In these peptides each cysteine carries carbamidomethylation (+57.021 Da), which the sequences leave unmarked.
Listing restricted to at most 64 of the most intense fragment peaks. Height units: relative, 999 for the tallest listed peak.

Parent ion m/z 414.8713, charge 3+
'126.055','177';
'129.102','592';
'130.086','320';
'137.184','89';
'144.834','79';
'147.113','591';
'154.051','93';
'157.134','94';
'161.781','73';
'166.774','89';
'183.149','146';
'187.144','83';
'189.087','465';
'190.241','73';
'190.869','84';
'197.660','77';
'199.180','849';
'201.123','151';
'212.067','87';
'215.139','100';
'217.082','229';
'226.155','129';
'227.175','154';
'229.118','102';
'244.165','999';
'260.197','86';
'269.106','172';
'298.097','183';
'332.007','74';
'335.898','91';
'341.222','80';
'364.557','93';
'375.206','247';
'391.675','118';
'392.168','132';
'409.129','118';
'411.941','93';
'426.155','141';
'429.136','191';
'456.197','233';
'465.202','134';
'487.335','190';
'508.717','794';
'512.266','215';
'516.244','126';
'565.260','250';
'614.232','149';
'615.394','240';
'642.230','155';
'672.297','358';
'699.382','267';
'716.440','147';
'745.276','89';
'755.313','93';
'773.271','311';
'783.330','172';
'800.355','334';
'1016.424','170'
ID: LLSEQCHMPK
Probability correct: 99%
Elemental formula: C52H87N15O16S2
Calculated mass: 1241.5897 Da
Precursor error: +1.9 ppm
Backbone bonds with an ion: 9 of 9
Protein: LOW QUALITY PROTEIN: myosin-I heavy chain-like (LOC113506694, A0A7E5WYR6)
Protein positions: 450-459
Protein's organism: Trichoplusia ni
Ion assignments: {"129.102": "y1-H2O", "130.086": "y1-NH3", "147.113": "y1", "189.087": "internal-SE-CO", "199.180": "a2", "201.123": "internal-LS", "217.082": "internal-SE", "226.155": "y2-H2O", "227.175": "b2", "244.165": "y2", "269.106": "internal-HM", "298.097": "internal-CH", "375.206": "y3", "392.168": "y6-NH3++", "426.155": "internal-QCH", "429.136": "internal-CHM", "456.197": "y7-H2O++", "465.202": "y7++", "508.717": "y8++", "512.266": "y4", "565.260": "y9++", "672.297": "y5", "783.330": "y6-NH3", "800.355": "y6", "1016.424": "y8"}

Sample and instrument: Organism(s): Trichoplusia ni. Sample details: strain: High Five cells; material: purified recombinant human UBR4/KCMF1/CALM1 complex with copurified insect proteins; extract: HisTrap affinity and size-exclusion purification. For digestion, trypsin was used. Fragment spectra were generated by HCD and measured on Orbitrap Exploris 480.